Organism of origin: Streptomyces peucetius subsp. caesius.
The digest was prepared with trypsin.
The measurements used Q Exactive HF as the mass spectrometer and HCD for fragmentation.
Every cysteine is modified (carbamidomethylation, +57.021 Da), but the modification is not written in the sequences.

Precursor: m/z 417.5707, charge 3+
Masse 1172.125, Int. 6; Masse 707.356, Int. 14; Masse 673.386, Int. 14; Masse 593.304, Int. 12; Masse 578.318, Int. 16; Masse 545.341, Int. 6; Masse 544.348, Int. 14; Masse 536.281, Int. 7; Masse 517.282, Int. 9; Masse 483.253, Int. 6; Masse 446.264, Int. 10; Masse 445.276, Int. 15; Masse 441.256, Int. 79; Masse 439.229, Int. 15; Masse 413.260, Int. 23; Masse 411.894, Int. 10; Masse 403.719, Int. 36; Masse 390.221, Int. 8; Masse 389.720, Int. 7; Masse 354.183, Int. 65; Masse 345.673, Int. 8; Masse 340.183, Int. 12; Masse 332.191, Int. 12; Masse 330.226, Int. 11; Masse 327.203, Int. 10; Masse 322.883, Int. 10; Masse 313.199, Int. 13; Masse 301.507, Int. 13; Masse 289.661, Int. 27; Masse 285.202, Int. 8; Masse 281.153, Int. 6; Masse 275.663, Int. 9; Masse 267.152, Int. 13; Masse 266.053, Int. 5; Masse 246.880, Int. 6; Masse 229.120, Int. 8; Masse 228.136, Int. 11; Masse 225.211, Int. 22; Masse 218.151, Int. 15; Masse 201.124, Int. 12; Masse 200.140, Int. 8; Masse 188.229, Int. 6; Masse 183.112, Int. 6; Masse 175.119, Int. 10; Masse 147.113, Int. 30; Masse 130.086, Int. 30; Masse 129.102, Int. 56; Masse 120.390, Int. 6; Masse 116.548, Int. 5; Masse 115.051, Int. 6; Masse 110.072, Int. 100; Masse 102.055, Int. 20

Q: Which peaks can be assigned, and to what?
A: y1 +K (147.11), y2 +A (218.15), y3 +N (332.19), y4 +L (445.28), y5 +V (544.35), y6 +E (673.39), b3 +RGV (313.20), b4 +Q (441.26), b5 +H (578.32), b5++ (289.66), b6 +E (707.36), b6++ (354.18), b7++ +V (403.72), b9++ +LN (517.28), y1-H2O (129.10), y1-NH3 (130.09), y2-H2O (200.14), y2-NH3 (201.12), b5-NH3++ (281.15), b6-NH3++ (345.67), a3 (285.20), a4 (413.26), p-NH3+++ (411.89), int. VQ (228.14), int. EV (229.12), int. VLN (327.20), imm E (102.06), imm H (110.07)

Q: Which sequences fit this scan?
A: RGVQHEVLNAK - high

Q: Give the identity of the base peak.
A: For m/z 110.072, the assignment is imm H: the immonium ion of histidine.

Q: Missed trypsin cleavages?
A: The chain stayed uncut after R1, which makes 1.

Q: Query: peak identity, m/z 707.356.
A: You are looking at b6 at m/z 707.356, which corresponds to the first 6 residues (RGVQHE), charge 1+.

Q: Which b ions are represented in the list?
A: b3, b4, b5, b6, b7 and b9.